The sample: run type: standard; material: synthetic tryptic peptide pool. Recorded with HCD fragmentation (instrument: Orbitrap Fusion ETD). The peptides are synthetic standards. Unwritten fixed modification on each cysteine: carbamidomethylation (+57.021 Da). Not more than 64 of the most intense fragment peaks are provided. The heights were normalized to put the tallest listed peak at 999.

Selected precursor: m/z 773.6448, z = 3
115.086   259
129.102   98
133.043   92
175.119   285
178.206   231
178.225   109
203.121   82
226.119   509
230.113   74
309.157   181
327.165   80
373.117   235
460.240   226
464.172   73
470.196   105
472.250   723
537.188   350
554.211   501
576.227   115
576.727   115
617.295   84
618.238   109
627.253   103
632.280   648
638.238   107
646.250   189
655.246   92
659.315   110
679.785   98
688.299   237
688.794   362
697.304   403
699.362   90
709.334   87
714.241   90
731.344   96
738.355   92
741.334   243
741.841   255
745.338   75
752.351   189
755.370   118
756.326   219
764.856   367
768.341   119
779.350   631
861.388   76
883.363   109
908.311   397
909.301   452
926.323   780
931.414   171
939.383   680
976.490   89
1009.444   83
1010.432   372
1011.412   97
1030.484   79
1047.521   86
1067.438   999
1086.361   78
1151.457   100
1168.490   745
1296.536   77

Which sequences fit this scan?
QCHGAPCDPQTGACFCPAER, probability 99%

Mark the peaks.
133.043 = C(cam) immonium | 175.119 = y1 | 226.119 = internal PQ | 230.113 = internal QT | 309.157 = internal PQT-18 | 327.165 = internal PQT | 373.117 = internal PCD | 470.196 = y7^2+ | 472.250 = y4 | 537.188 = b5-17 | 554.211 = b5 | 576.227 = b10^2+ | 576.727 = b10^2+ M+1 | 618.238 = b11-17^2+ | 632.280 = y5 | 646.250 = b12-18^2+ | 655.246 = b12^2+ | 688.299 = y12-18^2+ | 688.794 = y12-17^2+ | 697.304 = y12^2+ | 779.350 = y6 | 883.363 = y15^2+ | 908.311 = b8-18 | 909.301 = b8-17 | 926.323 = b8 | 939.383 = y7 | 1010.432 = y8 | 1067.438 = y9 | 1168.490 = y10 | 1296.536 = y11

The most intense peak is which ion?
The m/z 1067.438 peak is y9, meaning the last 9 residues (GACFCPAER), charge 1+.

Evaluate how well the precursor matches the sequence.
Calculation gives m/z 773.6435, hence an error of +1.7 ppm.

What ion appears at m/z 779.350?
m/z 779.350 is due to y6, that is, the last 6 residues (FCPAER), charge 1+.

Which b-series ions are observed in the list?
b5, b8, b10 and b12.